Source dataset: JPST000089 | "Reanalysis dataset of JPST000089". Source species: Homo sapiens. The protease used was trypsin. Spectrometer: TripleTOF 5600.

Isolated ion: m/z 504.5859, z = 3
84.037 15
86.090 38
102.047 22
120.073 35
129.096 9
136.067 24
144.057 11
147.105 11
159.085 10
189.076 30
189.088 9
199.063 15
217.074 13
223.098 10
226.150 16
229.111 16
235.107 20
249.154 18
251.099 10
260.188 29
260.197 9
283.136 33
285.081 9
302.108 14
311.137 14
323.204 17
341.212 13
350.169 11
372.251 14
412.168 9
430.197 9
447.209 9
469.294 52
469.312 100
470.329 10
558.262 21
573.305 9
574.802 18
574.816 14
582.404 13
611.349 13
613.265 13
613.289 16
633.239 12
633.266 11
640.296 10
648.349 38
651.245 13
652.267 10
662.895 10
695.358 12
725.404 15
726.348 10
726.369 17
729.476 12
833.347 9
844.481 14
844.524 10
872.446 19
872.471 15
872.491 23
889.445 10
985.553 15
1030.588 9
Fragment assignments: {"189.088": "a2", "260.197": "y2", "574.802": "y9++", "611.349": "y5", "640.296": "b5", "648.349": "y10++", "725.404": "y6", "872.471": "y7", "985.553": "y8"}
Putative IDs: {"DTFYIFNHVDIK": 0.90}
Modifications: none
Share of listed intensity explained: 13%
Backbone bonds with an ion: 7 of 11
Organism: Homo sapiens
Residues the ladder does not order: D1-T2, H8-D10, I11-K12